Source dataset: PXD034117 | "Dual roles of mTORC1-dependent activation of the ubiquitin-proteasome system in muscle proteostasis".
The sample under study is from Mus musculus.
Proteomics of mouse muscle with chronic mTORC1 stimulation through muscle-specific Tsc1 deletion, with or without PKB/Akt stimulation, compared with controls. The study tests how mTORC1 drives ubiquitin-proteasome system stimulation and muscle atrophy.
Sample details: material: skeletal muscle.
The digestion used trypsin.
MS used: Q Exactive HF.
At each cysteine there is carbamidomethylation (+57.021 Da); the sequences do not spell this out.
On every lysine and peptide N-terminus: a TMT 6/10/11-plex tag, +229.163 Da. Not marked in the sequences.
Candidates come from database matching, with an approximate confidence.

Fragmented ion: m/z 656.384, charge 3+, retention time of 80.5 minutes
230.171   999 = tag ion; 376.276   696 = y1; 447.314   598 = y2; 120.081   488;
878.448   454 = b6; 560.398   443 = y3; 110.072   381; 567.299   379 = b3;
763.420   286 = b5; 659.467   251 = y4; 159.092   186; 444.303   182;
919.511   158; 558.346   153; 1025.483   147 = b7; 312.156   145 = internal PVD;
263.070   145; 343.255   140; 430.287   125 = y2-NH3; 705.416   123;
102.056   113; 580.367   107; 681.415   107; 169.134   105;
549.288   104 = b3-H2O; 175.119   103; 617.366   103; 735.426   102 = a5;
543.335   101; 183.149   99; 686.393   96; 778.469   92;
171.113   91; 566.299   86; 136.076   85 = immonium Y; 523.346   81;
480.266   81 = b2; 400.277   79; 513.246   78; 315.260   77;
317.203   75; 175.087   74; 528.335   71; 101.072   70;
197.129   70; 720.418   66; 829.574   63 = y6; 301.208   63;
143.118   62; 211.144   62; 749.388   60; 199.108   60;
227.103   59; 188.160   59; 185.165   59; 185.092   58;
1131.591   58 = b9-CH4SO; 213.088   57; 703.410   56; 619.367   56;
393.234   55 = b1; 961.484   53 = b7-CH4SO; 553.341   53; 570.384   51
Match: YSSPVDM(ox)LGIVLAK [secure, 99%]
Mods: oxidation on M7; Monoisotopic mass: 1966.1215 Da; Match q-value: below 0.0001; Protein: Nebulin (Neb, A0A571BF58); Residues: 3567-3580; Measured neutral mass: 1966.130 Da